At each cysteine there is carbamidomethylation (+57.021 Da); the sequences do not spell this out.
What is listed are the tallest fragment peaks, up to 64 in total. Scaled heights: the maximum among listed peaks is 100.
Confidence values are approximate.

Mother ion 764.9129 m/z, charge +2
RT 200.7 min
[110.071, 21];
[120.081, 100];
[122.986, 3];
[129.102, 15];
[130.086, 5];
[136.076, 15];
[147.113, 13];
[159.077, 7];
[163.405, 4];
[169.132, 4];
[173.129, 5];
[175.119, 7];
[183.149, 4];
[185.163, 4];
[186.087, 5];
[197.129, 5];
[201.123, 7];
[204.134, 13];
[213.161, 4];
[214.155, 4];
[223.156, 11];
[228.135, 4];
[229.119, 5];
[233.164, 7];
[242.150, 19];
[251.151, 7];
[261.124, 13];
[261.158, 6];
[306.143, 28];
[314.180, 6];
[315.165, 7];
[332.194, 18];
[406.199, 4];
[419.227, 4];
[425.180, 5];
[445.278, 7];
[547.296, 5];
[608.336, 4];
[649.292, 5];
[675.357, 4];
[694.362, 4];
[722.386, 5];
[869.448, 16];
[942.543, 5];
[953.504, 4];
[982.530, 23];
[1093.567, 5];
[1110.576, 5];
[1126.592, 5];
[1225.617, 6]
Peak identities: 147.113 (y1+ +K), 204.134 (y2+ +G), 332.194 (y3+ +Q), 445.278 (y4+ +I), 608.336 (y5+ +Y), 722.386 (y6+ +N), 869.448 (y7+ +F), 982.530 (y8+ +L), 1110.576 (y9+ +Q), 159.077 (b2+ +TG), 306.143 (b3+ +F), 419.227 (b4+ +L), 547.296 (b5+ +Q), 129.102 (y1-H2O+), 130.086 (y1-NH3+), 314.180 (y3-H2O+), 315.165 (y3-NH3+), 1093.567 (y9-NH3+), 186.087 (QG internal), 214.155 (LQ-CO internal), 233.164 (FL-CO internal), 242.150 (LQ internal), 261.158 (FL internal), 425.180 (FNY internal), 120.081 (imm F), 136.076 (imm Y)
Rank 1: TGFLQLFNYIQGK
Certainty: 99%
Molecular formula: C73H109N17O19 | Theoretical neutral mass: 1527.8086 Da | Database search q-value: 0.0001 | Precursor neutral mass: 1527.811 Da

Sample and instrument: Peptides were produced with trypsin as the protease. Measured on Q Exactive.